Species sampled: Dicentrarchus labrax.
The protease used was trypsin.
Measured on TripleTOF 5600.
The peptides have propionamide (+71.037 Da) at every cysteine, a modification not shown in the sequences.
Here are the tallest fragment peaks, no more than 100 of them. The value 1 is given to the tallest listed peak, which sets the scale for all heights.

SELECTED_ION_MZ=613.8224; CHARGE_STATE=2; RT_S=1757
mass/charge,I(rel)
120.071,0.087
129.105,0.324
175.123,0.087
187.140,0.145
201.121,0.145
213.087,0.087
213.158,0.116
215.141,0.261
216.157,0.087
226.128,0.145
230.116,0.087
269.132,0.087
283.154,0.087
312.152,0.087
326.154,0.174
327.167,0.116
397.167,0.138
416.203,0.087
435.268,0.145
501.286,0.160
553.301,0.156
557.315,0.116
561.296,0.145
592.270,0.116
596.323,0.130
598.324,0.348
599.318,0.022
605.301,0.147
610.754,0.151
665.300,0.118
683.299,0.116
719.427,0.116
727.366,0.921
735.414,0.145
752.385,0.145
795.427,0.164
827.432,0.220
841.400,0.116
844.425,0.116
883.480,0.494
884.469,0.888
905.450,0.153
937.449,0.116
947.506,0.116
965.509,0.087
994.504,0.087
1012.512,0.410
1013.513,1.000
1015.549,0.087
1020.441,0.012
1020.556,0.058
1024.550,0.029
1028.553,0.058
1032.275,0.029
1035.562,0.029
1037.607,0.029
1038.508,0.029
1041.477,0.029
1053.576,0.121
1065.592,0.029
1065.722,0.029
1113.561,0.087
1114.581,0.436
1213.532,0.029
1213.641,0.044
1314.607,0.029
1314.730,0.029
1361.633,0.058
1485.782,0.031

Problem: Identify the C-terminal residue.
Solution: Arginine (R)

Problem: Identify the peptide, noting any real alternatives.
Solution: LTEGVEYIFR
How sure: high, 99%

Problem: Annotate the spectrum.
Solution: 435.268 = y3 | 598.324 = y4 | 727.366 = y5 | 883.480 = y7 | 1012.512 = y8 | 1113.561 = y9 | 215.141 = b2 | 905.450 = b8 | 994.504 = y8-H2O | 605.301 = precursor-NH3++

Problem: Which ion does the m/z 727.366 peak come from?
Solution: That's y5 at m/z 727.366, in other words the last 5 residues (EYIFR), charge 1+.

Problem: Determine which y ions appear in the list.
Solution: y3, y4, y5, y7, y8 and y9.